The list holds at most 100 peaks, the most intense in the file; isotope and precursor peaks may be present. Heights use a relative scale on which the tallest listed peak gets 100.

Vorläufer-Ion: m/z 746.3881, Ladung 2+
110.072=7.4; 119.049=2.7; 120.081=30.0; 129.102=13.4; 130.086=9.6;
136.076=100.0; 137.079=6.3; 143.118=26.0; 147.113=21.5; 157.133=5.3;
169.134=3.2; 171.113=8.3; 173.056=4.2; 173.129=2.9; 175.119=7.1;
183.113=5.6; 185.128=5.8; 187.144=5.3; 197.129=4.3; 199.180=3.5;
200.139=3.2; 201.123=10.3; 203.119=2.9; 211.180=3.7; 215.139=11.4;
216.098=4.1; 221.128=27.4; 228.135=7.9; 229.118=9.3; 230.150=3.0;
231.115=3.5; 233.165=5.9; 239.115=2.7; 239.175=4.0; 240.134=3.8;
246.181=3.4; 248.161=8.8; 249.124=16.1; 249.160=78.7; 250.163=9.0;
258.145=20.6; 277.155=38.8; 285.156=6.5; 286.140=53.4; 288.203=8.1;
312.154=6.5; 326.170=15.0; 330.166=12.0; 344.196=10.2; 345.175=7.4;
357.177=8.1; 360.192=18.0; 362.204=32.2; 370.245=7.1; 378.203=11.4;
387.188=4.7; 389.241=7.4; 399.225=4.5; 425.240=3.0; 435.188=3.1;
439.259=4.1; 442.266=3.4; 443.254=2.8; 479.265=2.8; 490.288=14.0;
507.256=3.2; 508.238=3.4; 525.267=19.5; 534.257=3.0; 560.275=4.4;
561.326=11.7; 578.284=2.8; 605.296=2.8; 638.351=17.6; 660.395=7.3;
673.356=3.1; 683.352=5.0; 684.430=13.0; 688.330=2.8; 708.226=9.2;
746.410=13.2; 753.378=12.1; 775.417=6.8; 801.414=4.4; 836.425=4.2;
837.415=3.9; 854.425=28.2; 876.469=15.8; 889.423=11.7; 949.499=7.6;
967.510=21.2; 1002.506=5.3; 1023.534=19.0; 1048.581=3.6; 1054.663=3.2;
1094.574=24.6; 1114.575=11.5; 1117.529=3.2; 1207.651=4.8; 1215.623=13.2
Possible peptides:
1. YLTFLTDLYNTK - 0.99
Molecular formula: C71H106N14O21 | Share of listed intensity explained: 58% | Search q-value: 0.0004 | Protein match: SFRICE_012287 (LOC118275049, A0A2H1VGY6) | Residues: 94-105 | Species: Spodoptera frugiperda | Measured neutral mass: 1490.762 Da
Fragment ions:
ion	m/z
y1	147.113
y2	248.161
y3	362.204
y6	753.378
y9	1114.575
y10	1215.623
b2	277.155
b3	378.203
b4	525.267
b5	638.351
b7	854.425
b8	967.510
y1-H2O	129.102
y1-NH3	130.086
y2-H2O	230.150
y3-H2O	344.196
y3-NH3	345.175
y4-NH3	508.238
b3-H2O	360.192
b4-H2O	507.256
b7-H2O	836.425
b8-H2O	949.499
a2	249.160
int(LT-CO)	187.144
int(LT-H2O)	197.129
int(DL-CO)	201.123
int(LT)	215.139
int(NT)	216.098
int(TF-CO)	221.128
int(DL)	229.118
int(TF-H2O)	231.115
int(TF)	249.124
int(LTD-H2O)	312.154
int(LTD)	330.166
immonium F	120.081
immonium Y	136.076
immonium Y M+1	137.079
a2 M+1	250.163

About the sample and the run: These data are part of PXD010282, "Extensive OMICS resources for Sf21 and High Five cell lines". Species in the dataset: Spodoptera frugiperda and Trichoplusia ni. The peptides come from proteins digested with trypsin. Multiply charged fragments may be listed at their singly charged m/z, since the data were charge-deconvoluted.